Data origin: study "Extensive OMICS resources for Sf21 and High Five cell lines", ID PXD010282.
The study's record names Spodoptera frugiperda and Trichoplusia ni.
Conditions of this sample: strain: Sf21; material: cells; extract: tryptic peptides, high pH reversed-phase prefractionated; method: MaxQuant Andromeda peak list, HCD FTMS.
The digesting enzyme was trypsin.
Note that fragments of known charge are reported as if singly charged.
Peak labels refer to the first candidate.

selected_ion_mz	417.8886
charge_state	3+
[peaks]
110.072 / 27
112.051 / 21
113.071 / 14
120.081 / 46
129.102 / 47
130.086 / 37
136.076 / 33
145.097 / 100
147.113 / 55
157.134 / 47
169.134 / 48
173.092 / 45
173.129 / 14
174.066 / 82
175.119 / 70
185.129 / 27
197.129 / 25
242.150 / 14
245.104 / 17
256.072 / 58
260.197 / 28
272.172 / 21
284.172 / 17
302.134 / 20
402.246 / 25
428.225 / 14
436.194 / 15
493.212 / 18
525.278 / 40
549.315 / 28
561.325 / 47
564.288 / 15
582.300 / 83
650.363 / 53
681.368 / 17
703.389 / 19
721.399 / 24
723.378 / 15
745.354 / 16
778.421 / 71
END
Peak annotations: y1 +K 147.11 | y2 +H 284.17 | y4 +GS 428.23 | y5 +P 525.28 | y6 +G 582.30 | y7 +V 681.37 | y8 +P 778.42 | b2 +TA 173.09 | y1-H2O 129.10 | y1-NH3 130.09 | y6-H2O 564.29 | a2 145.10 | internal ALG 242.15 | immonium H 110.07
Rank 1: TALGMPVGPGSHK, 99%
Theoretical neutral mass: 1250.6441 Da; Precursor error: -0.1 ppm; Share of listed intensity explained: 41%; Cleavages seen: 8 of 12; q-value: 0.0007; Neutral mass: 1250.644 Da; Order taken from the database: T1-A2, L3-M5, G10-S11